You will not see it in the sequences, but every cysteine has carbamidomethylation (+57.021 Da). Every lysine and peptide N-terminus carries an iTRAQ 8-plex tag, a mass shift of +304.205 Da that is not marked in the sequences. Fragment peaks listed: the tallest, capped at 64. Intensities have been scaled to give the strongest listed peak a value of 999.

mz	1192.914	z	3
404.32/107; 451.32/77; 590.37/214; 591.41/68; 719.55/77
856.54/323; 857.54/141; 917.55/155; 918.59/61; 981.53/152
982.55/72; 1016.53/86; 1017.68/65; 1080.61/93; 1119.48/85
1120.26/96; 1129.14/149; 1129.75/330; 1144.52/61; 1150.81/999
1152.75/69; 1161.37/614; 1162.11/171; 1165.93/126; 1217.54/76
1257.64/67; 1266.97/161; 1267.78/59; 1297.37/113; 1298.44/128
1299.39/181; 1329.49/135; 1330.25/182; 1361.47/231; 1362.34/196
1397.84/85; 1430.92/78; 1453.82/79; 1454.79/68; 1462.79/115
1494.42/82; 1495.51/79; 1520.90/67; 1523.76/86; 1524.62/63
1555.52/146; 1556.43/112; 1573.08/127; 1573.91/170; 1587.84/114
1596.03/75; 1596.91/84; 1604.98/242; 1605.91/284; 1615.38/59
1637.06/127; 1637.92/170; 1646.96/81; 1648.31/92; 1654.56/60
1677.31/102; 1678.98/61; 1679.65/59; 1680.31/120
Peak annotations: 451.32 is y1 +K, 856.54 is y5, 1119.48 is y17(2+), 1494.42 is y23(2+), 404.32 is b1 +V, 590.37 is b3 +AD, 719.55 is b4 +E, 981.53 is b6 +M(+15.99)D, 1080.61 is b7 +V, 1397.84 is b10 +M(+15.99)LG, 1165.93 is b18(2+), 1361.47 is b21(2+) +FED, 1637.92 is b12-NH3, 857.54 is y5+i, 982.55 is b6+i
Interpretation: VADEM(+15.99)DVM(+15.99)LGQEVGYSIRFEDCSSAK [90%]
Modifications: oxidation on M5 and oxidation on M8
Calculated mass: 3575.7043 Da
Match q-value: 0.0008
Order taken from the database: A2-D3, M5-D6, M8-L9, Q11-R18, F19-D21, C22-A25

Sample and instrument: Source species: Rattus rattus. Sample conditions: material: INS-1E insulinoma cells; strain: INS-1E. Digested with trypsin. The measurements used LTQ Orbitrap Velos as the mass spectrometer and CID for fragmentation. Expect fragment mass errors of up to 0.5 m/z.